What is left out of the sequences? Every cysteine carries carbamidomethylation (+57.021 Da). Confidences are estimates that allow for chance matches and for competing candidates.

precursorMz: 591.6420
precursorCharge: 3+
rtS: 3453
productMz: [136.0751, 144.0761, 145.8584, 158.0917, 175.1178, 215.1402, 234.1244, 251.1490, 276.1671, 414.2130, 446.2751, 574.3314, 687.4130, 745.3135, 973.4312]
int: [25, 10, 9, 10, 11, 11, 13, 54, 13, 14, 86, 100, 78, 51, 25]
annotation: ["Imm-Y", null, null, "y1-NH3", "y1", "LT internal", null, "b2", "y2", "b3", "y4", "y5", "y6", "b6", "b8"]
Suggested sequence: LHYSDEVEIIQGLTR
Posterior probability: 99%
Also possible: nothing close
Mods: none
Calculated monoisotopic mass: 1771.9105 Da
Precursor mass error: -3.5 ppm
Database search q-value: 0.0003
Taxon: Homo sapiens
Precursor neutral mass: 1771.904 Da
Order not shown by the fragments: L1-H2, S4-E6, V7-E8, G12-L13

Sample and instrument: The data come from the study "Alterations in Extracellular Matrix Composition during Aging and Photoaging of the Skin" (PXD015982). The sample was obtained from Homo sapiens. Conditions of this sample: material: skin, hip. enzyme=trypsin. The instrument was LTQ Orbitrap Velos.